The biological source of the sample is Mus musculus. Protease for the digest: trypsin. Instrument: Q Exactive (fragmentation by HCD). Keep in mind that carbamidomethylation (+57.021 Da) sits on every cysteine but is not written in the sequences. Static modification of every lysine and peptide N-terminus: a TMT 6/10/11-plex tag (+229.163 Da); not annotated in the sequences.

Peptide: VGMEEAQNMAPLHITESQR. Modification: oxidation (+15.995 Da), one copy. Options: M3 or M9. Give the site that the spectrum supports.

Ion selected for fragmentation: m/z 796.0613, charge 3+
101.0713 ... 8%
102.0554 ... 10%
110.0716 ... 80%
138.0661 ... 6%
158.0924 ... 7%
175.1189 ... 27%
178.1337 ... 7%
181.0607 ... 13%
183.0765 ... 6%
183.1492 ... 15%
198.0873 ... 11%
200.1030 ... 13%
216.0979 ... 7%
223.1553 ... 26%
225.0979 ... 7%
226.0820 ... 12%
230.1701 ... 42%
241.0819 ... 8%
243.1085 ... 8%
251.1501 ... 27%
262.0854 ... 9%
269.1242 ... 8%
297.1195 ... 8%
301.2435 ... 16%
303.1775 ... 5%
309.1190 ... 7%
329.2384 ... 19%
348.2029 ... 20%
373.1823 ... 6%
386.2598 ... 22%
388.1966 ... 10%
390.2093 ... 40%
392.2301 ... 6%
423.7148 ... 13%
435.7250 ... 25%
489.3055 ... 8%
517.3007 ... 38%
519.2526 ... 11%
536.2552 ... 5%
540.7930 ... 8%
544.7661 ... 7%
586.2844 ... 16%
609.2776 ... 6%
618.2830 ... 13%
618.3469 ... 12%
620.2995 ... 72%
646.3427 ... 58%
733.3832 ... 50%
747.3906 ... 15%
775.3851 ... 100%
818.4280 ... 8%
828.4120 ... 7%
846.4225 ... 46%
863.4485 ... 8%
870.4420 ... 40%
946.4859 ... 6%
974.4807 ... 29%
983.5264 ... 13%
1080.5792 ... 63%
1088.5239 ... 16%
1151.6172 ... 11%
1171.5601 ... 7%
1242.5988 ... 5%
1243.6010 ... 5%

It is on M9, making the peptide VGMEEAQNM[Oxidation]APLHITESQR. M9, not M3, is consistent with b4 at 646.3427, b5 at 775.3851 and b6 at 846.4225.

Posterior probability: 99%
Identified fragments:
- immonium Q, 101.07
- immonium E, 102.06
- immonium H, 110.07
- y1-NH3, 158.09
- y1, 175.12
- internal SQ-H2O, 198.09
- internal AQ, 200.10
- internal SQ, 216.10
- internal LH-CO, 223.16
- tag ion, 230.17
- internal QN, 243.11
- internal LH, 251.15
- internal NM[Oxidation], 262.09
- a1, 301.24
- y2, 303.18
- b1, 329.24
- internal PLH, 348.20
- y3-NH3, 373.18
- b2, 386.26
- y3, 390.21
- y7++, 435.73
- a3, 489.31
- b3, 517.30
- y4, 519.25
- y9++, 540.79
- a4, 618.35
- y5, 620.30
- b4, 646.34
- y6, 733.38
- a5, 747.39
- b5, 775.39
- a6, 818.43
- b6-H2O, 828.41
- b6, 846.42
- y7, 870.44
- a7, 946.49
- b7, 974.48
- y8, 983.53
- y9, 1080.58
- b8, 1088.52
- y10, 1151.62
- b9-CH4SO, 1171.56
- b10-CH4SO, 1242.60
- b10-CH4SO isotope, 1243.60